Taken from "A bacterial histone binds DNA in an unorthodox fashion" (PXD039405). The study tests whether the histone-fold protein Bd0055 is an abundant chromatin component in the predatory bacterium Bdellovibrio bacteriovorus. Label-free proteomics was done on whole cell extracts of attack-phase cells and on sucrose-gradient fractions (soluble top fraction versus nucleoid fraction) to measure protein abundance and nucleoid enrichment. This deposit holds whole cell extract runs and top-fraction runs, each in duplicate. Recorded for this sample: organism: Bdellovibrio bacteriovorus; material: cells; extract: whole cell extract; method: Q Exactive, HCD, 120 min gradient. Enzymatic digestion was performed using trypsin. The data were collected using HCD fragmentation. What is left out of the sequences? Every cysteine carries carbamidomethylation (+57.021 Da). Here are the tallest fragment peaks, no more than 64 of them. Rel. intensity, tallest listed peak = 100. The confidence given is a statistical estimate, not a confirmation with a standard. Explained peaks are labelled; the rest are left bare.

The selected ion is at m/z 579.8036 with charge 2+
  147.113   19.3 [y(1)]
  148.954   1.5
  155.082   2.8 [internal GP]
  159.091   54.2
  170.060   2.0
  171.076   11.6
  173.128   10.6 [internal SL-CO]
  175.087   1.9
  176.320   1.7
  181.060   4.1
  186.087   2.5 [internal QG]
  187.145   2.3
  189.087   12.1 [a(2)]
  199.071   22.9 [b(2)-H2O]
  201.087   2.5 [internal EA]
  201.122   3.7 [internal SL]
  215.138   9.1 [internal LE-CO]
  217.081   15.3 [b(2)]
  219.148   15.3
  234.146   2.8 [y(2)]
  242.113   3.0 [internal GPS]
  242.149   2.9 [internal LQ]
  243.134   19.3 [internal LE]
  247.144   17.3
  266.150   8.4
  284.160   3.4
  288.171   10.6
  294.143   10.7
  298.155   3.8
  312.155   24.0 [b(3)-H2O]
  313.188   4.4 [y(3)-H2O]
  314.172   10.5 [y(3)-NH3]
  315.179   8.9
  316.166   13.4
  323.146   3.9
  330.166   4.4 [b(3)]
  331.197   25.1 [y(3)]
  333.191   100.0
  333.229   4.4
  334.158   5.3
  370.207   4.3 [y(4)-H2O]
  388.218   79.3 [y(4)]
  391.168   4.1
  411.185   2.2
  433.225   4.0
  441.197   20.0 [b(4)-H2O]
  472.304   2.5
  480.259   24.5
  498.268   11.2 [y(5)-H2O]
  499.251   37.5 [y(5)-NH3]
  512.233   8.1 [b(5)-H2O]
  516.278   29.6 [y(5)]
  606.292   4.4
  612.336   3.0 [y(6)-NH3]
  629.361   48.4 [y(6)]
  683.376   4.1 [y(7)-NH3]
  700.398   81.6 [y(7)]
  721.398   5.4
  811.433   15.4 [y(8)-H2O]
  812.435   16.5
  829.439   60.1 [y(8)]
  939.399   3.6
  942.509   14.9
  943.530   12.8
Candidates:
1. ESLEALQGPSK: very strong, 99%
PTMs: none
Molecular formula: C49H83N13O19
Calculated monoisotopic mass: 1157.5928 Da
Error: -0.1 ppm
Protein match: Malate dehydrogenase (mdh, Q6MM15)
Residues: 307-317
Observed mass: 1157.593 Da